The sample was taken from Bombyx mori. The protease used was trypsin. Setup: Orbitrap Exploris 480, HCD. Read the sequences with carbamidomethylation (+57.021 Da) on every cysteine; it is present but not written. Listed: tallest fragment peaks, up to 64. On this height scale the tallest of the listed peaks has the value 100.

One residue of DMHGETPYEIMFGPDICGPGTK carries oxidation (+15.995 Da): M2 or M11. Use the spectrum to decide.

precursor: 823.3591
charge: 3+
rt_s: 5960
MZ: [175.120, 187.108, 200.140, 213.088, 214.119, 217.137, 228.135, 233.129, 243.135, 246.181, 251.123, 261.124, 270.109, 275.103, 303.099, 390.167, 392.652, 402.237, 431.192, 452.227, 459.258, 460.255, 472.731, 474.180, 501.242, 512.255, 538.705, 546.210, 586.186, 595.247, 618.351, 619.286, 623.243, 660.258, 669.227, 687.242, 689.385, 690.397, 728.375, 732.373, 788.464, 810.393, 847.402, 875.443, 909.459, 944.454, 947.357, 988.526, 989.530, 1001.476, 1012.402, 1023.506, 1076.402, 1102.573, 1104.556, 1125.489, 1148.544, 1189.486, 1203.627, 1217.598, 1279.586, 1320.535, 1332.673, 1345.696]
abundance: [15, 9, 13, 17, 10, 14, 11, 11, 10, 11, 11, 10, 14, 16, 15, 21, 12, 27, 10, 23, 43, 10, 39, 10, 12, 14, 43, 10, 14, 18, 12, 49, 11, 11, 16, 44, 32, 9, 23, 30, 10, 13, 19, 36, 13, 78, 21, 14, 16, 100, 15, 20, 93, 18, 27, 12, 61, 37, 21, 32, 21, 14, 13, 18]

The site that agrees with b(9)++ at 538.705, b(6) at 687.242 and b(9) at 1076.402 is M2 and not M11. The peptide is DM[Oxidation]HGETPYEIMFGPDICGPGTK; the site is M2.

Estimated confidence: 99%
Interpreted peaks: 213.088 (int PD), 233.129 (int PY-CO), 243.135 (int EI), 261.124 (int PY), 270.109 (int GPD), 390.167 (int PYE), 392.652 (b(7)++), 402.237 (y(4)), 459.258 (y(5)), 472.731 (y(9)++), 474.180 (b(8)++), 501.242 (y(10)++), 538.705 (b(9)++), 595.247 (b(10)++), 619.286 (y(6)), 623.243 (b(6)-CH4SO), 669.227 (b(6)-H2O), 687.242 (b(6)), 732.373 (y(7)), 847.402 (y(8)), 944.454 (y(9)), 947.357 (b(8)), 1001.476 (y(10)), 1012.402 (b(9)-CH4SO), 1076.402 (b(9)), 1125.489 (b(10)-CH4SO), 1148.544 (y(11)), 1189.486 (b(10)), 1279.586 (y(12)), 1320.535 (b(11))
Looks chimeric with: LNHSPFNVNIEVDSNVASDAVVK, charge 3, m/z 823.42; its peaks: 228.135 (b(2)), 246.181 (y(2)), 452.227 (b(4)), 618.351 (y(6)), 689.385 (y(7)), 810.393 (b(7)), 909.459 (b(8)), 989.530 (y(10)), 1023.506 (b(9)), 1104.556 (y(11)), 1203.627 (y(12)), 1332.673 (y(13))